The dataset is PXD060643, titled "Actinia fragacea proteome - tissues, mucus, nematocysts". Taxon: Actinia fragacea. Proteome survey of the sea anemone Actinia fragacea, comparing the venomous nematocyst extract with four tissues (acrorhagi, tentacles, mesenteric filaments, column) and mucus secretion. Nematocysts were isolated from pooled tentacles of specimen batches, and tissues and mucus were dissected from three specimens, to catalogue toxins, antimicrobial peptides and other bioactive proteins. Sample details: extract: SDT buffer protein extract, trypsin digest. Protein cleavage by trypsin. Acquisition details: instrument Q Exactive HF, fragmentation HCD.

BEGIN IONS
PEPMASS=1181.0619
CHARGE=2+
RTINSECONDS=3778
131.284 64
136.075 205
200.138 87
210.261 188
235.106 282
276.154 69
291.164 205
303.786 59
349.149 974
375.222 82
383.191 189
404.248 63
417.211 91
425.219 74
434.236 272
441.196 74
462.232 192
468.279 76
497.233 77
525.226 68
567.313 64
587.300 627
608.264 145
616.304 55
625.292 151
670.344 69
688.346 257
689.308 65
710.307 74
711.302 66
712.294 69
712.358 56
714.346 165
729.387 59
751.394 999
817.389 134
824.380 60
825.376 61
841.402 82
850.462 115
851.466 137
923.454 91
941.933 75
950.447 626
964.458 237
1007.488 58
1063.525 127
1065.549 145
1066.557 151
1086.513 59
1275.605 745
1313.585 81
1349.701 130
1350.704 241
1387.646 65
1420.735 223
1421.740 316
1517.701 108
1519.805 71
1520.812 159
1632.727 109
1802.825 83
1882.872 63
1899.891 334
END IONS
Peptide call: YANLPGIDNQPDVFETPDVEK
How sure: 99%
Alternatives: none found
Intensity explained: 58%
Observed mass: 2360.109 Da
Order not shown by the fragments: Y1-A2, N9-Q10, P11-D12, P17-D18, E20-K21
Peak labels: [(136.075, "Imm-Y"), (235.106, "b2"), (276.154, "y2"), (349.149, "b3"), (375.222, "y3"), (383.191, "PGID internal"), (434.236, "a4"), (441.196, "PDVE internal"), (462.232, "b4"), (497.233, "PGIDN internal"), (587.300, "y5"), (616.304, "b6"), (625.292, "PGIDNQ internal"), (670.344, "y6-H2O"), (688.346, "y6"), (689.308, "PDVFET internal"), (712.358, "b7-NH3"), (729.387, "b7"), (817.389, "y7"), (941.933, "y17-NH3^2+"), (950.447, "y17^2+"), (964.458, "y8"), (1063.525, "y9"), (1086.513, "b10"), (1275.605, "y11"), (1517.701, "y13"), (1632.727, "y14"), (1802.825, "y16"), (1882.872, "y17-NH3"), (1899.891, "y17")]